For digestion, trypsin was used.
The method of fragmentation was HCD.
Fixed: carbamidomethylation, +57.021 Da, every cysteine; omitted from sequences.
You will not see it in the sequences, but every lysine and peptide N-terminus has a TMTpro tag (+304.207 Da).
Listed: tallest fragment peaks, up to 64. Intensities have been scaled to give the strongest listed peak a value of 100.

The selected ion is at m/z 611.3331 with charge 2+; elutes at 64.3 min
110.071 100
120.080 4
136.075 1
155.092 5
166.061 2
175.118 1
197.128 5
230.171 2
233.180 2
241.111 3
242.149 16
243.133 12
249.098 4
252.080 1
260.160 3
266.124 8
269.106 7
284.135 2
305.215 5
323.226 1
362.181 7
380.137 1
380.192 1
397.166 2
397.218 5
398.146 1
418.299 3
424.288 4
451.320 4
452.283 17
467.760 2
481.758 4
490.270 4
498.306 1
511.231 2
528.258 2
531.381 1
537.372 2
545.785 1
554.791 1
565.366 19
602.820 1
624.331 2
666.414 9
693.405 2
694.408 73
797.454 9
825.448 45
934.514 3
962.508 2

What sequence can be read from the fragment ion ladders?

Converting the precursor at m/z 611.3331 (2+) to neutral mass gives 1220.652 Da.

y ions in order from the C-terminus, measured from water plus a proton (19.018):
y2 260.160: +241.142 = a mass that would fit L/I + Q
y3 397.218: +137.058 = H
y4 528.258: +131.040 = M
Last y ion to whole peptide (MH+): 693.40 = a gap, left open

b-ion series, N-terminus onward, starting at 1.007 (a proton):
b1 452.283: +451.276 = F with the terminal +304.21
b2 565.366: +113.083 = L/I
b3 694.408: +129.042 = E
b4 825.448: +131.040 = M
b5 962.508: +137.060 = H
Last b ion to whole peptide (MH+, less water): 241.14 = a mass that would fit L/I + Q

What the steps support is FLEMH[gap 241.142]; they leave the rest open. Mass does not tell L from I, so L stands for either.

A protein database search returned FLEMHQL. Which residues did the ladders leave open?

241.142: QL, 241.143 by calculation
Calculated mass 1220.655 Da; observed 1220.652 Da.

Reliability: very high
Matched peaks: 110.071: imm. H; 120.080: imm. F; 241.111: internal MH-CO; 242.149: y2-H2O; 243.133: y2-NH3; 260.160: y2; 266.124: internal HQ; 269.106: internal MH; 305.215: intact tag; 380.137: internal EMH-H2O; 380.192: y3-NH3; 397.166: internal MHQ; 397.218: y3; 398.146: internal EMH; 424.288: a1; 452.283: b1; 481.758: b5^2; 511.231: y4-NH3; 528.258: y4; 537.372: a2; 545.785: b6^2; 565.366: b2; 602.820: precursor-NH3^2; 666.414: a3; 694.408: b3; 797.454: a4; 825.448: b4; 934.514: a5; 962.508: b5